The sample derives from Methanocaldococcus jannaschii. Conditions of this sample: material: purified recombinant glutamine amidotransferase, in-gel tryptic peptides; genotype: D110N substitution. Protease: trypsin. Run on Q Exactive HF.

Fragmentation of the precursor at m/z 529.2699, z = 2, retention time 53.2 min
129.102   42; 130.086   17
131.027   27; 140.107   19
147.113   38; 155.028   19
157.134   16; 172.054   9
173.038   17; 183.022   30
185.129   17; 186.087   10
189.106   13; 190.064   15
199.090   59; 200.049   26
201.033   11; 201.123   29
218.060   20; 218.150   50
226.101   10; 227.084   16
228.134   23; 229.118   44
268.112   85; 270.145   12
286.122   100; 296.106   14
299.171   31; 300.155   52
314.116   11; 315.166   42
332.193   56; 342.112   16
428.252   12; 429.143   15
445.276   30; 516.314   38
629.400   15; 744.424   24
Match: N[-17.0265]CIDIALNAK, probability 0.30; or another sequence or form, probability 0.70
Observed mass: 1056.525 Da
Fragment matches: 129.10 y1-H2O | 130.09 y1-NH3 | 147.11 y1 | 157.13 int. IA-CO | 173.04 a2 | 183.02 b2-H2O | 185.13 int. IA | 186.09 int. NA | 201.03 b2 | 201.12 y2-NH3 | 218.15 y2 | 228.13 int. LN | 229.12 int. ID | 286.12 a3 | 296.11 b3-H2O | 299.17 int. ALN | 300.16 int. DIA | 314.12 b3 | 315.17 y3-NH3 | 332.19 y3 | 428.25 y4-NH3 | 429.14 b4 | 445.28 y4 | 516.31 y5 | 629.40 y6 | 744.42 y7